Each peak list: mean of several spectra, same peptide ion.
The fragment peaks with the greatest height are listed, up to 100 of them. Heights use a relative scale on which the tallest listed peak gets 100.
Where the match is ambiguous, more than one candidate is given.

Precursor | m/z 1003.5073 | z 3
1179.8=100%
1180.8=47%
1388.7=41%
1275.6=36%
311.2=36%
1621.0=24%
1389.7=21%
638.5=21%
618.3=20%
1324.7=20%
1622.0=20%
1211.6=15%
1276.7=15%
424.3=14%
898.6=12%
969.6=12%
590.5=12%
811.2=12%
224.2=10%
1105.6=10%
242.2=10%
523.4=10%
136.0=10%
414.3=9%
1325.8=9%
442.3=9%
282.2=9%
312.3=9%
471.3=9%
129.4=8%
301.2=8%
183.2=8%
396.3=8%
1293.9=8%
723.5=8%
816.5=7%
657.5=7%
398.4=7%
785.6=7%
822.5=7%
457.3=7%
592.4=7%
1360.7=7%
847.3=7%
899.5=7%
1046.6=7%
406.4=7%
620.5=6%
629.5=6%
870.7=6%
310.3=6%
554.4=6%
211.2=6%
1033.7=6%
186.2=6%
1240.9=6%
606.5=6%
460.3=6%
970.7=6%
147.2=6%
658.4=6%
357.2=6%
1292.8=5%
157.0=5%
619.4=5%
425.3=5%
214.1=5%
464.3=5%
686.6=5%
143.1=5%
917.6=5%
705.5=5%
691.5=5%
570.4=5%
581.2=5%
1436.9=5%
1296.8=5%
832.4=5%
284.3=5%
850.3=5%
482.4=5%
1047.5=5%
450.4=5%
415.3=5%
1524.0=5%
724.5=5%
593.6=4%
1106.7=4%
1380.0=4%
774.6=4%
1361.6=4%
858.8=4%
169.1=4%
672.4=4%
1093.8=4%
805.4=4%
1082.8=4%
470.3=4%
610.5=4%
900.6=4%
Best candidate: AVYHM(ox)PTTENDIPSGSIPLALQSLFYK
Confidence: 99%
Close rivals: none in contention
Mods: oxidation on M5 | Formula: C137H210N32O42S | Monoisotopic mass: 3007.5001 Da | Matched intensity: 50% | Cleavages seen: 20 of 26 | Order not fixed by the main ion series: A1-H4, P6-T7, E9-D11
Labelled peaks: 147.2 is y1, 310.3 is y2, 457.3 is y3, 570.4 is y4, 657.5 is y5, 785.6 is y6, 898.6 is y7, 969.6 is y8, 1082.8 is y9, 1179.8 is y10, 590.5 is y10^2, 1292.8 is y11, 1380.0 is y12, 1436.9 is y13, 1524.0 is y14, 1621.0 is y15, 811.2 is y15^2, 471.3 is b4, 618.3 is b5, 816.5 is b7, 917.6 is b8, 1275.6 is b11, 638.5 is b11^2, 1388.7 is b12, 1360.7 is a12, 136.0 is Y immonium, 619.4 is b5 iso1, 970.7 is y8 iso1, 1180.8 is y10 iso1, 1389.7 is b12 iso1, 1622.0 is y15 iso1

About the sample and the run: Sample source (organism): Zea mays. MS/MS fragmentation: HCD. Expect fragment mass errors of up to 0.5 m/z.